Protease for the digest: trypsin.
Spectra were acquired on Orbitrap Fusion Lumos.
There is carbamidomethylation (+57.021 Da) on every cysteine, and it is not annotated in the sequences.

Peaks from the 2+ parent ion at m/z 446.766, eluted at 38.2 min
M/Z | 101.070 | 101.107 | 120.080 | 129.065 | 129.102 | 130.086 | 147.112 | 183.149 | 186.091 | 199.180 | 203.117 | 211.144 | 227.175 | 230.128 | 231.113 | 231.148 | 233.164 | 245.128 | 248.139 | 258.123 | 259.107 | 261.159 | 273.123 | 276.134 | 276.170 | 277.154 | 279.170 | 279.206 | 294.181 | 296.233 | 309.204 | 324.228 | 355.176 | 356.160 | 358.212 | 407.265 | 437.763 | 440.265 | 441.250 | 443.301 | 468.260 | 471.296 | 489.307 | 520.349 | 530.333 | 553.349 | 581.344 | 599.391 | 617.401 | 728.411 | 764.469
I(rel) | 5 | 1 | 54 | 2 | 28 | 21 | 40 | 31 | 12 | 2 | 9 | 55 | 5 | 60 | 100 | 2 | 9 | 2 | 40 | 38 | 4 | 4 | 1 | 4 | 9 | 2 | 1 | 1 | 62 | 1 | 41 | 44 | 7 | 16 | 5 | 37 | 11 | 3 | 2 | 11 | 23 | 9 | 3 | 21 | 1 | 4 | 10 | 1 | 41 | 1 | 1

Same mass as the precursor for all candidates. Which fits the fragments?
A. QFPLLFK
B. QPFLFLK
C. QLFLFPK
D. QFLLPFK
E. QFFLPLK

Choose A, QFPLLFK. Ion types: b and y; matched: 8 for A, 4 for B, 2 for C, 6 for D and 5 for E.

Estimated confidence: 99%
Assigned peaks:
m/z 101.070: a1
m/z 101.107: immonium K
m/z 120.080: immonium F
m/z 129.102: y1-H2O
m/z 130.086: y1-NH3
m/z 147.112: y1
m/z 183.149: internal-PL-CO
m/z 199.180: internal-LL-CO
m/z 211.144: internal-PL
m/z 227.175: internal-LL
m/z 233.164: internal-LF-CO
m/z 245.128: internal-FP
m/z 248.139: a2
m/z 258.123: b2-H2O
m/z 259.107: b2-NH3
m/z 261.159: internal-LF
m/z 276.134: b2
m/z 276.170: y2-H2O
m/z 277.154: y2-NH3
m/z 294.181: y2
m/z 309.204: y5(2+)
m/z 324.228: internal-PLL
m/z 355.176: b3-H2O
m/z 356.160: b3-NH3
m/z 358.212: internal-FPL
m/z 407.265: y3
m/z 437.763: precursor-H2O(2+)
m/z 468.260: b4-H2O
m/z 471.296: internal-FPLL
m/z 520.349: y4
m/z 581.344: b5-H2O
m/z 617.401: y5
m/z 728.411: b6-H2O
m/z 764.469: y6